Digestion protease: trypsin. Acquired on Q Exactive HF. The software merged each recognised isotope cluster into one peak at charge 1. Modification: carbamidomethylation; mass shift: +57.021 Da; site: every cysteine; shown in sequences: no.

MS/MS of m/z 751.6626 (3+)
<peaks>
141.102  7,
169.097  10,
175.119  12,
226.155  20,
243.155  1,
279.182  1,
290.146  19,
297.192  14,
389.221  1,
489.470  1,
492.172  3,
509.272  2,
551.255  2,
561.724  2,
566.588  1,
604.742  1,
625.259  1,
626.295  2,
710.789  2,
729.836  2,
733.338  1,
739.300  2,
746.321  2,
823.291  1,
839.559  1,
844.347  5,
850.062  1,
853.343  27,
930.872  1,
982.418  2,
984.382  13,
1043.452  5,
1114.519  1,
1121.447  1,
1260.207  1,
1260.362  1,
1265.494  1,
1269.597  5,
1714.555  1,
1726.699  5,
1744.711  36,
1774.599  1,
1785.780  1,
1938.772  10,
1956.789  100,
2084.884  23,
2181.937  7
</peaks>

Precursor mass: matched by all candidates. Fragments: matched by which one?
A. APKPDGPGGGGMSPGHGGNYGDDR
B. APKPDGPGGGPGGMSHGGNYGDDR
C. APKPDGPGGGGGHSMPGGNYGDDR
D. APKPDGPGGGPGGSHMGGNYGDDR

The answer is D.

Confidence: 0.99
Labelled peaks: a2 = 141.10, b2 = 169.10, y1 = 175.12, internal-PK = 226.16, b3-18 = 279.18, y2 = 290.15, b3 = 297.19, b5 = 509.27, y11^2+ = 604.74, y5 = 625.26, b15-18^2+ = 626.30, y6 = 739.30, y18^2+ = 844.35, y8 = 853.34, b22^2+ = 982.42, y9 = 984.38, b14-18 = 1114.52, y10 = 1121.45, y12 = 1265.49, b15 = 1269.60, y19-18 = 1726.70, y19 = 1744.71, y21-18 = 1938.77, y21 = 1956.79, y22 = 2084.88, y23 = 2181.94